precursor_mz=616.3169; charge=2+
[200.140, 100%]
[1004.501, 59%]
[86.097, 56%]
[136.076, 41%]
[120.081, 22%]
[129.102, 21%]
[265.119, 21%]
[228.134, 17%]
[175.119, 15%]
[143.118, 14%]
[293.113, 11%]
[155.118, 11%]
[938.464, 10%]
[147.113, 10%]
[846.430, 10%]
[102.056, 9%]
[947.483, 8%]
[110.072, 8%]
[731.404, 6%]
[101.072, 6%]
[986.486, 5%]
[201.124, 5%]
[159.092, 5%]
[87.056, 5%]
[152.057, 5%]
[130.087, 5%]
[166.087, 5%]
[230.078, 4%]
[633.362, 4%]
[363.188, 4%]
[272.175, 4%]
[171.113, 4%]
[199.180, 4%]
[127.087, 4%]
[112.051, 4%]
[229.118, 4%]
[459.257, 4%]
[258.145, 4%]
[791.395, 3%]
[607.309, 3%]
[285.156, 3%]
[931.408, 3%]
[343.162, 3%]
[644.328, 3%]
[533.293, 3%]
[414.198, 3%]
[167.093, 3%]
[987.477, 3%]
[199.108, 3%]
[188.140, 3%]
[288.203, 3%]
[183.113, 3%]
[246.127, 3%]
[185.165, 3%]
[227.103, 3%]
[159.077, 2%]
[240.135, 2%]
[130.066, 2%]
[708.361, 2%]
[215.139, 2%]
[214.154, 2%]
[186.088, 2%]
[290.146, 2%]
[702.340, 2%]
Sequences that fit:
* [+57.0215]-GLGTDDNTLIR (prob. 0.55)
Measured neutral mass: 1230.619 Da
Matched peaks: 175.119 y1; 288.203 y2; 731.404 y6; 846.430 y7; 947.483 y8; 1004.501 y9; 228.134 b2; 285.156 b3; 986.486 y9-H2O; 987.477 y9-NH3; 87.056 a1; 200.140 a2; 607.309 precursor-H2O++; 143.118 int LG-CO; 159.077 int GT; 171.113 int LG; 215.139 int TL; 230.078 int DN; 86.097 Imm-L/I

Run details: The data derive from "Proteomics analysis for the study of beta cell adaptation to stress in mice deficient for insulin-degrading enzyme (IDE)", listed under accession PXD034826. Species of origin: Mus musculus. The sample: strain: NOD; material: pancreatic islets. The proteins were cleaved with trypsin. What were the spectra measured on? timsTOF. The software merged each recognised isotope cluster into one peak at charge 1.